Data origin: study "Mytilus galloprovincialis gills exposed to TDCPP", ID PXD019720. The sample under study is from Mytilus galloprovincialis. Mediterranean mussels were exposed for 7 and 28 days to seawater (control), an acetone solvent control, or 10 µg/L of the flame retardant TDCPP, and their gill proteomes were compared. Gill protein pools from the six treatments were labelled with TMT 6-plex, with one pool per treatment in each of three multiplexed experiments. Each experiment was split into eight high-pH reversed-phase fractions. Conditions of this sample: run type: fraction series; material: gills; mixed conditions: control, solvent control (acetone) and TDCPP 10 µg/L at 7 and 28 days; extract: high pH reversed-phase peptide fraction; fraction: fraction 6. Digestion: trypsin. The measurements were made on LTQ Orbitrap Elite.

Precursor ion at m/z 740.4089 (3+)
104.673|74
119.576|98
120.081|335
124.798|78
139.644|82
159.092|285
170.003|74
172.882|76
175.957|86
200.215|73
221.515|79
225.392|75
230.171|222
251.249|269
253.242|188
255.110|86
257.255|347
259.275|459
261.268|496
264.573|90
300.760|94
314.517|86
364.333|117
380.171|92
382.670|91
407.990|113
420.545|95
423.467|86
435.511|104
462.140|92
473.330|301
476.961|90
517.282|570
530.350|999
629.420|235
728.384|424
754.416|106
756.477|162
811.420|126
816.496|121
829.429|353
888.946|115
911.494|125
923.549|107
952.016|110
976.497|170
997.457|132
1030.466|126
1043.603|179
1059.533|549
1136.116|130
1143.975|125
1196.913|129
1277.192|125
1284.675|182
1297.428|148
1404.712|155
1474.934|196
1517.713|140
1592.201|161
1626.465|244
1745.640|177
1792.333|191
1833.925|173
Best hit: [+229.1629]-TADPNTFTVVEWVGPK[+229.1629]
Confidence: firm, 99%
Other candidates: none close
Modified residues: a TMT 6/10/11-plex tag on the N-terminus and a TMT 6/10/11-plex tag on K16
Chemical formula: C97[13C]8H161N21[15N]2O29
Precursor mass error: +0.4 ppm
Bonds covered: 9 of 15
From protein: NAD(P)H oxidase (H2O2-forming) (MGAL_10B090349, A0A8B6GX76)
Protein positions: 685-700
Organism: Mytilus galloprovincialis
Observed mass: 2218.205 Da
Residues whose order the peaks leave open: T1-D3, P4-N5, T8-V9, V10-E11, P15-K16
Ion assignments: 120.081 -> immonium F, 159.092 -> immonium W, 230.171 -> whole tag, 473.330 -> y2, 517.282 -> b3, 530.350 -> y3, 629.420 -> y4, 728.384 -> b5, 811.420 -> b6-H2O, 829.429 -> b6, 976.497 -> b7, 1043.603 -> y7, 1059.533 -> b8-H2O, 1404.712 -> b11